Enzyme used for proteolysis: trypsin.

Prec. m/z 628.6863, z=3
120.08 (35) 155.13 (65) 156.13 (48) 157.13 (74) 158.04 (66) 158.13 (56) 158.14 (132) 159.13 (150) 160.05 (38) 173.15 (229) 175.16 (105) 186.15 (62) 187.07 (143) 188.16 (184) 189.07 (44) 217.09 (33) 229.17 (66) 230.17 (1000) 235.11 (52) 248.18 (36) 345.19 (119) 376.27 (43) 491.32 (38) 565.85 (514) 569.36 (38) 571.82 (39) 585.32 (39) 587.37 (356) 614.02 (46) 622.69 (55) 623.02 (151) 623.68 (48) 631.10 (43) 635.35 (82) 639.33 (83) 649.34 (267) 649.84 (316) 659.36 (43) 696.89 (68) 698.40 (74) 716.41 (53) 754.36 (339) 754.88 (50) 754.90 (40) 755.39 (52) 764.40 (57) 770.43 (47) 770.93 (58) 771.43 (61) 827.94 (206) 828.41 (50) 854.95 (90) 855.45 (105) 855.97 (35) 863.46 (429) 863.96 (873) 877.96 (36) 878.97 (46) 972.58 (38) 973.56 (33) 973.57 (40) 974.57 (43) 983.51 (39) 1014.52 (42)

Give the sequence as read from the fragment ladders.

Precursor (3+) at m/z 628.6863: neutral mass 1883.037 Da.

Reading the y ions from the C-terminus, with water plus a proton (19.018) as the start:
y1 376.27: +357.25 = K(+229.16)
y3 587.37: +211.10 = a mass that would fit N + P
y4 716.41: +129.04 = E
Last y ion to MH+: 1167.63 = residues not identified by this step

The b ions, taken from the N-terminus, build up from a proton (1.007):
b1 345.19: +344.18 = D with the terminal +229.16
b3 639.33: +294.14 = possibly F + F
b4 754.36: +115.03 = D

Given the precursor mass, the b ion at 754.36 and the y ion at 716.41 break bonds that are 414.28 apart: a mass that would fit G + K(+229.16)

From these steps alone: (+229.16)-D[gap 294.14]D[gap 414.28]E[gap 211.10]K(+229.16).

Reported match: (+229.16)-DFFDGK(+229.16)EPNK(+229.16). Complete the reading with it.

294.14: FF, 294.137 by calculation
414.28: GK(+229.16), 414.279 by calculation
211.10: PN, 211.096 by calculation
Total: 1883.040 Da calculated, 1883.037 Da from the precursor.

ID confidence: almost certain
Fragment ions:
120.08 → F immonium
230.17 → cleaved tag
345.19 → b1+
376.27 → y1+
565.85 → y6++
569.36 → y3-H2O+
587.37 → y3+
639.33 → b3+
649.34 → b7++
649.84 → b7++ isotope
696.89 → y8++
698.40 → y4-H2O+
716.41 → y4+
754.36 → b4+
770.43 → y9++
770.93 → y9++ isotope
771.43 → y9++ 2nd isotope